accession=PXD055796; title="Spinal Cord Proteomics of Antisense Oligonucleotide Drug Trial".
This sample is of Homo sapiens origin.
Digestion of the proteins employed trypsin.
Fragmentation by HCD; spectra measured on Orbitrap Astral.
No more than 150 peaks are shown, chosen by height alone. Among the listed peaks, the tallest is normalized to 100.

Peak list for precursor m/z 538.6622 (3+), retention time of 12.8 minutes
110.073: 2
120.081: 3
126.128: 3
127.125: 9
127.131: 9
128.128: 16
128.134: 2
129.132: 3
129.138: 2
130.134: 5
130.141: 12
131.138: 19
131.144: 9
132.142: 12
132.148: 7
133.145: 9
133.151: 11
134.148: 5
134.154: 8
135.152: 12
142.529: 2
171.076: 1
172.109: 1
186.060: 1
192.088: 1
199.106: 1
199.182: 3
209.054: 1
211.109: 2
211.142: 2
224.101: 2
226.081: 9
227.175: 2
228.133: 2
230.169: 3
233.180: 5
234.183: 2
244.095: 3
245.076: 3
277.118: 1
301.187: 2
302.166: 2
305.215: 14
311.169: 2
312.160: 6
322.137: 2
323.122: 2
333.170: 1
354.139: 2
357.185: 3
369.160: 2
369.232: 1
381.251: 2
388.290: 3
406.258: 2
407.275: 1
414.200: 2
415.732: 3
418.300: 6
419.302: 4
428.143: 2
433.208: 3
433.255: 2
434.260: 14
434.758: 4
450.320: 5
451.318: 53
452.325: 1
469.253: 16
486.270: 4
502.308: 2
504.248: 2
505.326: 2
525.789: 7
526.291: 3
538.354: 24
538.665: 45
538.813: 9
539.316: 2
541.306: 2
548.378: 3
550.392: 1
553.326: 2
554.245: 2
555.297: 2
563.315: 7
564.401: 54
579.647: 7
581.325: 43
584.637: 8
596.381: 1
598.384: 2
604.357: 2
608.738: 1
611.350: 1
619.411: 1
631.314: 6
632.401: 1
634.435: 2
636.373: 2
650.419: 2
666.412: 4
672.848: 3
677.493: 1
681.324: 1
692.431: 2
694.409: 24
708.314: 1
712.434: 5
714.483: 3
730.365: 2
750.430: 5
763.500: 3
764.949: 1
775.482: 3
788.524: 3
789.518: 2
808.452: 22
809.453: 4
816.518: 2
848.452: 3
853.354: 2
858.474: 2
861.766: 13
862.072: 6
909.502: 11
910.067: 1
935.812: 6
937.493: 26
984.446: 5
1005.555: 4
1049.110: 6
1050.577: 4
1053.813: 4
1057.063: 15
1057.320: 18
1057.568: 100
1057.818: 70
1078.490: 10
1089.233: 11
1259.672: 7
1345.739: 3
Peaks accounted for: 451.318 y1 +K[+304.2071], 564.401 y2 +L, 677.493 y3 +L, 434.260 b1 +[+304.2071]-E, 581.325 b2 +F, 694.409 b3 +L, 808.452 b4 +N, 937.493 b5 +E, 1050.577 b6 +L, 788.524 y4-H2O, 563.315 b2-H2O, 406.258 a1, 553.326 a2, 666.412 a3, 909.502 a5, 538.665 p^3, 504.248 internal-FLNE, 120.081 imm(F), 305.215 tag ion, 126.128 reporter ion, 127.125 reporter ion, 127.131 reporter ion, 128.128 reporter ion, 128.134 reporter ion, 129.132 reporter ion, 129.138 reporter ion, 130.134 reporter ion, 130.141 reporter ion, 131.138 reporter ion, 131.144 reporter ion, 132.142 reporter ion, 132.148 reporter ion, 133.145 reporter ion, 133.151 reporter ion, 134.148 reporter ion, 134.154 reporter ion, 135.152 reporter ion, 452.325 y1 iso1, 809.453 b4 iso1
Peptide candidates:
- [+304.2071]-EFLNELLK[+304.2071]	99%
Molecular formula: C63[13C]14H126N12[15N]4O20 | Matched intensity: 48% | Bonds covered: 7 of 7 | From protein: Ubiquitin-protein ligase E3C (UBE3C, Q15386) | Protein's organism: Homo sapiens | Measured neutral mass: 1612.965 Da